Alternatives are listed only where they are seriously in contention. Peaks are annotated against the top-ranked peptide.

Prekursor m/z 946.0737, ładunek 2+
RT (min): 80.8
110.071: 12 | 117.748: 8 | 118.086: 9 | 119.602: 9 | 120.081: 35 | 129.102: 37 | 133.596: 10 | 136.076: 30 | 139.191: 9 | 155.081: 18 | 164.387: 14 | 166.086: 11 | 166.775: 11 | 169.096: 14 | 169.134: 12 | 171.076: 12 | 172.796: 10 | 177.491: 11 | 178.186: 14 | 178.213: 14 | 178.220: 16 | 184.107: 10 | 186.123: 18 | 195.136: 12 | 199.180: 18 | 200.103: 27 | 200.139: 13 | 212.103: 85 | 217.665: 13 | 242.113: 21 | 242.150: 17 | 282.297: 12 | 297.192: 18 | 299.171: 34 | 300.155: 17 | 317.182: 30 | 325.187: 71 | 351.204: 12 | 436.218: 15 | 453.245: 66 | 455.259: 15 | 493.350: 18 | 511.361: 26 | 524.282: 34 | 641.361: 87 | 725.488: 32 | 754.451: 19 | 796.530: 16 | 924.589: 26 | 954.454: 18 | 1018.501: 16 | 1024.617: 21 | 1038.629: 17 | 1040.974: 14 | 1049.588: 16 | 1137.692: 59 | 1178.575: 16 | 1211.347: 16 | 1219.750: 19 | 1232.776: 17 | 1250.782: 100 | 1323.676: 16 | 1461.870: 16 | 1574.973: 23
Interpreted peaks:
y1 +V	118.086
y3 +QA	317.182
y6 +PNI	641.361
y7 +L	754.451
b5	511.361
b7 +TI	725.488
b8 +A	796.530
b9 +Q	924.589
b11 +GG	1038.629
b12 +V	1137.692
b13 +L	1250.782
b15 +PN	1461.870
b16 +I	1574.973
y3-H2O	299.171
y3-NH3	300.155
b5-H2O	493.350
b13-H2O	1232.776
a2	199.180
internal-LPN	325.187
internal-PNIQ	453.245
internal-PNIQA	524.282
Assignment: LLGKVTIAQGGVLPNIQAV (99%)
Modified residues: none
Theoretical neutral mass: 1890.1302 Da
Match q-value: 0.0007
Observed mass: 1890.133 Da
Order taken from the database: L1-V5, T6-I7, P14-N15, Q17-A18

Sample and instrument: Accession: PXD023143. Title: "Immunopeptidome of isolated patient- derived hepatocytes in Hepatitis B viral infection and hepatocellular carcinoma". Sample: Homo sapiens. Sample details: extract: HLA-I bound peptides (immunoprecipitation). The workflow contained no protease digestion step. Setup: Orbitrap Fusion Lumos, HCD.